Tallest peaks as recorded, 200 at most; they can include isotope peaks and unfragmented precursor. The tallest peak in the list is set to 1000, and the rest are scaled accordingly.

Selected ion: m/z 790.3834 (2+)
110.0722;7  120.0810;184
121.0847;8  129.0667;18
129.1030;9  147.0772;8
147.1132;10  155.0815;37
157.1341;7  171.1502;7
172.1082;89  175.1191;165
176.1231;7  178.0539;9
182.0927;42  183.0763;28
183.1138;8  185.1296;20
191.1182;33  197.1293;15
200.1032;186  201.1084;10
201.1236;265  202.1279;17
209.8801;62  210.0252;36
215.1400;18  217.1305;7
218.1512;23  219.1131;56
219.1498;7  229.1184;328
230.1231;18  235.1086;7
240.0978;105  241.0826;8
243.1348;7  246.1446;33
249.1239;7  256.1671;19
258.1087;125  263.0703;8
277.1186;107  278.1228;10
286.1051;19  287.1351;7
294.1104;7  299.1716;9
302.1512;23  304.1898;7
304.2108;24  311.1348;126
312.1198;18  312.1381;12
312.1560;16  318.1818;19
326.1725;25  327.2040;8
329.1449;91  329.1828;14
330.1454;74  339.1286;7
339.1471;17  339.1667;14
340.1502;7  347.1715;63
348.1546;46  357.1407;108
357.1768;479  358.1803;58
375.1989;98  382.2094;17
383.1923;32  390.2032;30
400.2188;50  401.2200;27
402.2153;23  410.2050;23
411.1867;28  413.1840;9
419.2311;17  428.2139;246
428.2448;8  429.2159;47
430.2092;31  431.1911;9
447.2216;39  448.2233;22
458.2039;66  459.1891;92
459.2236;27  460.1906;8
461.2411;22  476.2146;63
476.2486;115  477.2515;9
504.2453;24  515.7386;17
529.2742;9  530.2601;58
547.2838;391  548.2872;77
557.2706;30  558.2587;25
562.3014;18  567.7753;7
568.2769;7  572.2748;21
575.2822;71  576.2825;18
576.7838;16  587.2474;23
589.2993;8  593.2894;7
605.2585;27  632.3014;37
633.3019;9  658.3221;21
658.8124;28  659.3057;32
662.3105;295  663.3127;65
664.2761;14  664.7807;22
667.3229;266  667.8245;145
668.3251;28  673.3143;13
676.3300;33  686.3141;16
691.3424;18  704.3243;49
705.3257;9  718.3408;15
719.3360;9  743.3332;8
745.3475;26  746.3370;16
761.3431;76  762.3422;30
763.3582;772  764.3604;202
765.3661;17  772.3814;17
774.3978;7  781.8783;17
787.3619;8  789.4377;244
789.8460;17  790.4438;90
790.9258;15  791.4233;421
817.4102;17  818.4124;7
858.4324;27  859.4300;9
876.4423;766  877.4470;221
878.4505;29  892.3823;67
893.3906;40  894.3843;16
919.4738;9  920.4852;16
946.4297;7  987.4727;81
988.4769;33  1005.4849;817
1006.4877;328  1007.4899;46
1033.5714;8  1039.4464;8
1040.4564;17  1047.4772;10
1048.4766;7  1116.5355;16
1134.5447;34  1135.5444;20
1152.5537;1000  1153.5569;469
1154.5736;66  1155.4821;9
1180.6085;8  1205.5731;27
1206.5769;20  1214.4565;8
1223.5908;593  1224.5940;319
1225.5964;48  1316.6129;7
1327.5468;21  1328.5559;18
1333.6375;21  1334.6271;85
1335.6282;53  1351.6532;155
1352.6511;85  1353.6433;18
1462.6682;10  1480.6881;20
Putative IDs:
  VEQAFELTDATAER, high
Modified residues: none; Monoisotopic mass: 1578.7526 Da; Mass error: -0.2 ppm; Cleavages seen: 12 of 13; Protein: Aconitate hydratase B (acnB, P74582); Location: 579-592; Organism: Synechocystis sp.; Measured neutral mass: 1578.752 Da; Order not fixed by the main ion series: A12-E13
Labelled peaks:
* 1152.55 = y10+
* 1005.48 = y9+
* 763.36 = y7+
* 876.44 = y8+
* 1223.59 = y11+
* 357.18 = b3+
* 1153.56 = y10+ iso1
* 547.28 = y5+
* 1006.49 = y9+ iso1
* 229.12 = b2+
* 1224.59 = y11+ iso1
* 662.31 = y6+
* 667.32 = y12-H2O++
* 201.12 = a2+
* 428.21 = b4+
* 877.45 = y8+ iso1
* 764.36 = y7+ iso1
* 200.10 = internal QA
* 120.08 = imm. F
* 175.12 = y1+
* 1351.65 = y12+
* 667.82 = y12-H2O++ iso1
* 311.13 = internal EQA-H2O
* 258.11 = internal EQ
* 476.25 = y4+
* 277.12 = internal FE
* 240.10 = internal EQ-H2O
* 375.20 = y3+
* 329.14 = internal EQA
* 172.11 = internal QA-CO
* 1334.63 = y12-NH3+
* 1352.65 = y12+ iso1
* 987.47 = y9-H2O+
* 548.29 = y5+ iso1
* 330.15 = internal AFE-H2O
* 575.28 = b5+
* 663.31 = y6+ iso1
* 476.21 = internal EQAF
* 347.17 = internal QAF
* 358.18 = b3+ iso1
* 530.26 = y5-NH3+
* 219.11 = internal AF
* 1335.63 = y12-NH3+ iso1
* 400.22 = a4+
* 704.32 = b6+
* 1225.60 = y11+ iso2
* 429.22 = b4+ iso1
* 348.15 = internal AFE
* 1007.49 = y9+ iso2
* 1134.54 = y10-H2O+
* 191.12 = internal AF-CO
* 988.48 = y9-H2O+ iso1
* 676.33 = y12++
* 430.21 = y8-NH3++
* 390.20 = internal FEL
* 557.27 = b5-H2O+
* 878.45 = y8+ iso2
* 668.33 = y12-H2O++ iso2
* 411.19 = b4-NH3+
* 858.43 = y8-H2O+
* 401.22 = a4+ iso1
* 459.22 = y4-NH3+
* 1205.57 = b11+
* 745.35 = y7-H2O+
* 558.26 = b5-NH3+
* 410.21 = b4-H2O+
* 461.24 = internal AFEL
* 1333.64 = y12-H2O+
* 1206.58 = b11+ iso1
* 1135.54 = y10-H2O+ iso1
* 1480.69 = y13+
* 230.12 = b2+ iso1
* 576.28 = b5+ iso1
* 215.14 = internal LT
* 1353.64 = y12+ iso2
* 765.37 = y7+ iso2
* 781.88 = precursor-NH3++
* 817.41 = b7+
* 202.13 = a2+ iso1
* 686.31 = b6-H2O+
* 746.34 = y7-NH3+
* 197.13 = internal LT-H2O
* 339.17 = b3-H2O+
* 329.18 = a3+
* 312.14 = internal EQA-H2O iso1
* 278.12 = internal FE iso1
* 201.11 = internal QA iso1
* 859.43 = y8-H2O+ iso1
* 705.33 = b6+ iso1
* 529.27 = y5-H2O+
* 477.25 = y4+ iso1
* 121.08 = imm. F iso1
* 176.12 = y1+ iso1
* 567.78 = y10-H2O++
* 249.12 = internal FE-CO
* 568.28 = y10-H2O++ iso1
* 243.13 = internal EL
* 818.41 = b7+ iso1
* 287.14 = y2-NH3+

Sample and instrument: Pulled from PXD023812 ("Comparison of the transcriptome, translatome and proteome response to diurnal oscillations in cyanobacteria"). Sampled organism(s): Synechocystis sp. PCC 6803 substr. GT-I. The digesting enzyme was trypsin. Instrument used: Q Exactive HF. Fragmentation used: HCD.